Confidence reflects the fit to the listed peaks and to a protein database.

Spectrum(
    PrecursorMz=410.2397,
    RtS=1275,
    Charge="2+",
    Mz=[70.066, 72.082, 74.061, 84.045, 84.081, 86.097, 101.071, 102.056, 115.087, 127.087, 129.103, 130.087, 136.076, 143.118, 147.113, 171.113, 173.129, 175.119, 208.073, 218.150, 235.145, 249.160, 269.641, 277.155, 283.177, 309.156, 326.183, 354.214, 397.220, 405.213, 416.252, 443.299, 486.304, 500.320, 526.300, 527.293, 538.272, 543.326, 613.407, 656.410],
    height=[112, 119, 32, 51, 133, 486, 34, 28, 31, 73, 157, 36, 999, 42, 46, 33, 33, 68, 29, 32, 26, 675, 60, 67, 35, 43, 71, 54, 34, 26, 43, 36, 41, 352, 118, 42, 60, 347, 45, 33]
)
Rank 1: YIGPK(+43.01)AK 0.90
Mods: carbamylation on K5 | Calculated monoisotopic mass: 818.4650 Da | Bonds covered: 5 of 6 | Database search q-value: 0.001 | Precursor neutral mass: 818.465 Da | Order not fixed by the main ion series: P4-K5
Marked peaks: 147.11 [y1], 218.15 [y2], 486.30 [y4], 543.33 [y5], 656.41 [y6], 277.16 [b2], 129.10 [y1-H2O], 130.09 [y1-NH3], 235.15 [y4-NH3++], 526.30 [y5-NH3], 249.16 [a2], 143.12 [IG-CO internal], 171.11 [IG internal], 326.18 [GPK(+43.01) internal], 397.22 [GPK(+43.01)A internal], 70.07 [Imm-P], 84.08 [Imm-K-NH3], 86.10 [Imm-L/I], 136.08 [Imm-Y]

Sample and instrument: The specimen is from Burkholderia sp. H5.7(2011). Sample conditions: strain: SRS-46; genome: SAMN08567954; material: cells; treatment: untreated (no uranium); dose: 0 µM uranium; time: 1 day; medium: 4 M medium with 0.04% yeast extract. enzyme=trypsin. Spectrometer: Q Exactive.